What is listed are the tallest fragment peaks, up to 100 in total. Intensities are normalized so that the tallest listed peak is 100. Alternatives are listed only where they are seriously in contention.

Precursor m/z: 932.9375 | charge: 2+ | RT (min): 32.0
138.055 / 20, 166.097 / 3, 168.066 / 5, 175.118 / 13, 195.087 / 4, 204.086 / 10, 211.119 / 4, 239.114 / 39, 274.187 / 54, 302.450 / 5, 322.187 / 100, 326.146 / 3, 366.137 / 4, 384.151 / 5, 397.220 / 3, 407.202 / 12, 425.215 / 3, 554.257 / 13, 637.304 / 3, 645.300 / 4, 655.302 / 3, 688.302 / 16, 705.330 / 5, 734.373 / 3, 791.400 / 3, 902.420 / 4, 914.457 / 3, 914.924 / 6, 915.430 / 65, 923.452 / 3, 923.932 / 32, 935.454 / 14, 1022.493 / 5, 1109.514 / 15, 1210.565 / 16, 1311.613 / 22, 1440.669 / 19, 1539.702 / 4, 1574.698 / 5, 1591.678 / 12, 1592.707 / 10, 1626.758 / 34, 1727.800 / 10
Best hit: HTSVQ[+0.9840]TTSSGSGPFTDVR 99%
Molecular formula: C77H121N23O31
Bonds covered: 14 of 17
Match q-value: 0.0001
Taxon: Homo sapiens
Residues the ladder does not order: G10-S11, P13-F14, T15-D16
Matched peaks: 175.118 y1 | 274.187 y2 | 734.373 y6 | 791.400 y7 | 935.454 y9 | 1022.493 y10 | 1109.514 y11 | 1210.565 y12 | 1311.613 y13 | 1440.669 y14 | 1539.702 y15 | 1626.758 y16 | 1727.800 y17 | 239.114 b2 | 326.146 b3 | 425.215 b4 | 554.257 b5 | 655.302 b6 | 688.302 b14(2+) | 1591.678 b16 | 407.202 b4-H2O | 211.119 a2 | 397.220 a4 | 923.932 prec-H2O(2+)

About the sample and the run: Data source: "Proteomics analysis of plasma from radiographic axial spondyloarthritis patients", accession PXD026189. Taxon: Homo sapiens. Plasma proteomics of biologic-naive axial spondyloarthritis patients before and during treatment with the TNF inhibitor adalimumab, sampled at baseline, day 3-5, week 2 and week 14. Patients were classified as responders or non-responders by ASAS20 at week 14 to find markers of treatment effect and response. Sample conditions: material: depleted plasma; treatment: adalimumab; clinical group: axial spondyloarthritis, non-responder. Protease: trypsin. Spectra from Q Exactive HF.